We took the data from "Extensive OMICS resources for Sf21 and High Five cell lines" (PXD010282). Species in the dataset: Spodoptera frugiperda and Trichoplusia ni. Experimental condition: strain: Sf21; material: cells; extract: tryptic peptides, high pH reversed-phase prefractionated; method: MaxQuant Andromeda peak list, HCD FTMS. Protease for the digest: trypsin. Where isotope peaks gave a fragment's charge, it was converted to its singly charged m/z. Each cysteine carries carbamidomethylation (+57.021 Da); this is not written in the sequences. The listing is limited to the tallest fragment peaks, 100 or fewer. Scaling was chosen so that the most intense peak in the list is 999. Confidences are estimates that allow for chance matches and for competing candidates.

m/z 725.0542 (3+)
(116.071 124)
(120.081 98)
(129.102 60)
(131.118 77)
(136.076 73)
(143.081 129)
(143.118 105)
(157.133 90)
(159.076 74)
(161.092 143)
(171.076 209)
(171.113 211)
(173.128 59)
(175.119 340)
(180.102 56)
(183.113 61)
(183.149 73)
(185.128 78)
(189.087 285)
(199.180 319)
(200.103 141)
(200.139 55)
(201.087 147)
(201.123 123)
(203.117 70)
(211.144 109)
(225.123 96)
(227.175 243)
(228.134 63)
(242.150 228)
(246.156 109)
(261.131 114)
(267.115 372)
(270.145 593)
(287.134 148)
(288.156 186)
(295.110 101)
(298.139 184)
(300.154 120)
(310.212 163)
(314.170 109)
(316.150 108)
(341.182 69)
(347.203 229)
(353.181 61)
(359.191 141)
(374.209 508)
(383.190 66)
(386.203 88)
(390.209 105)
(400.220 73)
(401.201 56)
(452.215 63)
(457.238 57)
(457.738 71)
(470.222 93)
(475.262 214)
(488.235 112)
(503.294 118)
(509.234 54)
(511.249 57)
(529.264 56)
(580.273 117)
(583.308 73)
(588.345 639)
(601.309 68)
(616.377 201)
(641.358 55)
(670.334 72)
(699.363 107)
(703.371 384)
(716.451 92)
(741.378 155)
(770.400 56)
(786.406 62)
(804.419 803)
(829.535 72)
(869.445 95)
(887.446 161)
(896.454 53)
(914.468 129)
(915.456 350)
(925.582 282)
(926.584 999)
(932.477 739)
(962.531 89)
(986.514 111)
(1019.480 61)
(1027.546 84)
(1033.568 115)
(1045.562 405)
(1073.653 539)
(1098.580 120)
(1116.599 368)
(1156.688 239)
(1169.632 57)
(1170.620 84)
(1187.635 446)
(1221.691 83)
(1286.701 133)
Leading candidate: STVAELSAQVAALQTDLQTAR
Match confidence: very high, 99%
Mods: none
Explained intensity: 60%
Cleavages seen: 16 of 20
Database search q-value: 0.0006
Species: Spodoptera frugiperda
Observed mass: 2172.141 Da
Stretches of unproven order: S1-T2, L6-Q9
Assigned peaks:
y7: 804.42
y8: 932.48
y5: 588.35
b3-H2O: 270.15
y11: 1187.64
y9: 1045.56
y6: 703.37
y10: 1116.60
y8-NH3: 915.46
y1: 175.12
b2: 189.09
y3: 347.20
LQ internal: 242.15
y4: 475.26
VA internal: 171.11
b2-H2O: 171.08
b3: 288.16
b9: 887.45
b8-H2O: 741.38
SAQ internal: 287.13
AE internal: 201.09
a2: 161.09
b4: 359.19
AQ internal: 200.10
y12: 1286.70
y8-H2O: 914.47
AA internal: 143.08
TV internal: 201.12
y10-H2O: 1098.58
VAE internal: 300.15
b5: 488.24
b10: 986.51
y2: 246.16
AEL internal: 314.17
VA-CO internal: 143.12
b5-H2O: 470.22
AL-CO internal: 157.13
SAQV internal: 386.20
y9-H2O: 1027.55
y11-NH3: 1170.62
AL internal: 185.13
SA internal: 159.08
LSAQ internal: 400.22
b6-H2O: 583.31
b7-H2O: 670.33
y8-H2O++: 457.74
b4-H2O: 341.18
QV internal: 228.13
y7-H2O: 786.41
TV-H2O internal: 183.11
TV-CO internal: 173.13
y11-H2O: 1169.63
TVAE internal: 401.20
QV-CO internal: 200.14